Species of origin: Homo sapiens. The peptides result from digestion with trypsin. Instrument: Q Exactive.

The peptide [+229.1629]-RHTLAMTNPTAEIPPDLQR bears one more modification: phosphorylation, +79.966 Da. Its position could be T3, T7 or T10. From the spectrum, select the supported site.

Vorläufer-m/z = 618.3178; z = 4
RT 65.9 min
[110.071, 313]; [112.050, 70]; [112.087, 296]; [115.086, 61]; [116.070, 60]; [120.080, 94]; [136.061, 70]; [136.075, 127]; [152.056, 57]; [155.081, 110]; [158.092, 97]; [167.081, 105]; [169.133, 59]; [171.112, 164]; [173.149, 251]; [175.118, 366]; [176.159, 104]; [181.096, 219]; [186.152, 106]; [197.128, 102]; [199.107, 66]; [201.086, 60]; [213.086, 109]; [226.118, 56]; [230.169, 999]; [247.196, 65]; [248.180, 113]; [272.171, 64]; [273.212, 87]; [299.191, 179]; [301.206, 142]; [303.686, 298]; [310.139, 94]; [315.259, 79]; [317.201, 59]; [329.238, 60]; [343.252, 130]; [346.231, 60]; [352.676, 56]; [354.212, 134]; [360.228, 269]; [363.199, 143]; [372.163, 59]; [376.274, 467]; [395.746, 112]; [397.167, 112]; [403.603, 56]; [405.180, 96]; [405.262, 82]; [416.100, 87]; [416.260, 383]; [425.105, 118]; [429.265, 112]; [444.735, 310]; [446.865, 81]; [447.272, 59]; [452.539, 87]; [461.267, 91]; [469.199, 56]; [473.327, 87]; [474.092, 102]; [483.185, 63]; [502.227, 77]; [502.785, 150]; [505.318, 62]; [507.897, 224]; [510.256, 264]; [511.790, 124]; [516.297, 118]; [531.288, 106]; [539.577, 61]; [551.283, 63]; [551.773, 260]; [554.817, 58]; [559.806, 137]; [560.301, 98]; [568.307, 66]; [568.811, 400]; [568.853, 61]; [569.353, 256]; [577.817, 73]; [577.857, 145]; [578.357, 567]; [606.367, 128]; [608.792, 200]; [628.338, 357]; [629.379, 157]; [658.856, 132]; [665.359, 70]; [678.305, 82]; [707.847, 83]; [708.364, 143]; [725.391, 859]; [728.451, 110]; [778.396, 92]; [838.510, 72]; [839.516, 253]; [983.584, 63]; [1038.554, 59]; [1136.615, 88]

Site: T3. Peptide: [+229.1629]-RHT[+79.9663]LAMTNPTAEIPPDLQR. T3, not T7, is consistent with b3++ at 352.676, b5++ at 444.735 and b6++ at 510.256. The fragment evidence, b3++ at 352.676, b5++ at 444.735 and b6++ at 510.256, agrees with T3 but not with T10.

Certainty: 0.99
Peak assignments:
| m/z | ion |
|---|---|
| 110.07 | imm(H) |
| 112.09 | imm(R-NH3) |
| 158.09 | y1-NH3+ |
| 175.12 | y1+ |
| 230.17 | intact tag |
| 303.69 | b3-H3PO4++ |
| 310.14 | PPD internal |
| 352.68 | b3++ |
| 360.23 | b4-H3PO4++ |
| 363.20 | y6++ |
| 395.75 | b5-H3PO4++ |
| 416.26 | y3+ |
| 444.74 | b5++ |
| 461.27 | b6-H3PO4++ |
| 505.32 | b2-H2O+ |
| 510.26 | b6++ |
| 511.79 | b7-H3PO4++ |
| 531.29 | y4+ |
| 551.28 | PPDLQ internal |
| 551.77 | b7-H2O++ |
| 568.81 | b8-H3PO4++ |
| 606.37 | b3-H3PO4+ |
| 608.79 | b8-H2O++ |
| 628.34 | y5+ |
| 707.85 | b10-H2O++ |
| 708.36 | y6-NH3+ |
| 725.39 | y6+ |
| 1038.55 | y9+ |
| 1136.62 | b8-H3PO4+ |